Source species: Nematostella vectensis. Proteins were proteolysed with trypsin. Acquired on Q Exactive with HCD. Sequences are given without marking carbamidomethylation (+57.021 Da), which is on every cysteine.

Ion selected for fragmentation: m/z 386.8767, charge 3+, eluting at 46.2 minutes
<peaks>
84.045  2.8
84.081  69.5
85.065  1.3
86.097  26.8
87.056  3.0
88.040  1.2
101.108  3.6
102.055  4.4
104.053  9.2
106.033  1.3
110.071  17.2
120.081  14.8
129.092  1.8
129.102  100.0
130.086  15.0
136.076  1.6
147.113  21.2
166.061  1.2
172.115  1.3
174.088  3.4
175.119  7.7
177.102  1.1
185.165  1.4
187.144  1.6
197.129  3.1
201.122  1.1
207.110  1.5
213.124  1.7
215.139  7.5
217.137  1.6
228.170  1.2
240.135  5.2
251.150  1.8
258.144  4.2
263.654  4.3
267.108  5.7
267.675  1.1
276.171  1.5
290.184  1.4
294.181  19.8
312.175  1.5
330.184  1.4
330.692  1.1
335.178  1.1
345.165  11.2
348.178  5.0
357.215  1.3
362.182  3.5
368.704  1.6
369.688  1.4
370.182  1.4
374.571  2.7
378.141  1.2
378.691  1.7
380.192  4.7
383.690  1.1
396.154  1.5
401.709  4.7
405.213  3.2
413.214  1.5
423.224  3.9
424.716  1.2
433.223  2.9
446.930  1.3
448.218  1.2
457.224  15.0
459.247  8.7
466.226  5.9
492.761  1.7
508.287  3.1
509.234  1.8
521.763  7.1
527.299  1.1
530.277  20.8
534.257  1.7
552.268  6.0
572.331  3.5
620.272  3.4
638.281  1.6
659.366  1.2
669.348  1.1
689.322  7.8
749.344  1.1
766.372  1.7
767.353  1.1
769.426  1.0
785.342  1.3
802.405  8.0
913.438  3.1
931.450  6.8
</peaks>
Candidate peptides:
1. VKELHEEFK (0.99)
Share of listed intensity explained: 80%
Cleavages seen: 8 of 8
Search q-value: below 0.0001
Protein's organism: Nematostella vectensis
Neutral mass: 1157.608 Da
Order not shown by the fragments: none
Annotation: 147.113: y(1), 294.181: y(2), 423.224: y(3), 552.268: y(4), 689.322: y(5), 345.165: y(5)++, 802.405: y(6), 401.709: y(6)++, 931.450: y(7), 466.226: y(7)++, 530.277: y(8)++, 228.170: b(2), 357.215: b(3), 368.704: b(6)++, 433.223: b(7)++, 129.102: y(1)-H2O, 130.086: y(1)-NH3, 276.171: y(2)-H2O, 405.213: y(3)-H2O, 534.257: y(4)-H2O, 913.438: y(7)-H2O, 457.224: y(7)-H2O++, 521.763: y(8)-NH3++, 424.716: b(7)-NH3++, 240.135: int(KE-H2O), 251.150: int(LH), 258.144: int(KE), 267.108: int(HE), 362.182: int(ELH-H2O), 378.141: int(HEE-H2O), 380.192: int(ELH), 396.154: int(HEE), 508.287: int(KELH), 509.234: int(ELHE), 84.045: imm(E-H2O), 84.081: imm(K-NH3), 86.097: imm(L/I), 101.108: imm(K), 102.055: imm(E), 110.071: imm(H), 120.081: imm(F)